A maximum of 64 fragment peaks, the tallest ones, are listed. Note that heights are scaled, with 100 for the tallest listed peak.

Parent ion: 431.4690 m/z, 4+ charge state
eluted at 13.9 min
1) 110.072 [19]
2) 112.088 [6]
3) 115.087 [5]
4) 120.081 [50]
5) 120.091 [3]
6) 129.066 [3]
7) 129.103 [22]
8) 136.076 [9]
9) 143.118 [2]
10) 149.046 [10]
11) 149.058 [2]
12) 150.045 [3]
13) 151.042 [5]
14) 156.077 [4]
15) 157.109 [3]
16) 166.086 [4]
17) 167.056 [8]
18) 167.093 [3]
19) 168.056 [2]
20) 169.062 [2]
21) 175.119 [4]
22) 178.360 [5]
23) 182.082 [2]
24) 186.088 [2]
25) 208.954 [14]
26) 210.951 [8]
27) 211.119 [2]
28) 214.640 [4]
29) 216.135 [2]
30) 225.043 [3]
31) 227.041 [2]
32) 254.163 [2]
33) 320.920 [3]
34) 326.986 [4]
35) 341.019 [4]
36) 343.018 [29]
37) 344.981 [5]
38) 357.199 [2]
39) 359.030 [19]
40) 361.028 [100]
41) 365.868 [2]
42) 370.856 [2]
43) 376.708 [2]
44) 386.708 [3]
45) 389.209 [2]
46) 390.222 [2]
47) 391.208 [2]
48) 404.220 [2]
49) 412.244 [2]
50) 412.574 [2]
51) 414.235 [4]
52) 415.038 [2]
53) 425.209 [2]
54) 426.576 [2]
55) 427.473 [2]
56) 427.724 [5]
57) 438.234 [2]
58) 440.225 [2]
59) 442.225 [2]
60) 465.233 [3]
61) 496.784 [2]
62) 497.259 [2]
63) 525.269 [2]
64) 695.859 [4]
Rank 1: FGQKDQQHTKSKGSF
Assignment confidence: favoured
Peak annotations: 110.07 immonium H, 120.08 immonium F, 166.09 y1, 438.23 y4, 525.27 y5, 695.86 y12++

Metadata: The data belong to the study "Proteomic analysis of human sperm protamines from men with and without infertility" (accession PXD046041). Origin (species): Homo sapiens. Sample conditions: material: sperm; extract: acid-extracted protamines, gel bands of protamine 1 and 2. The digesting enzyme was chymotrypsin. The measurements were made on Orbitrap Fusion Lumos.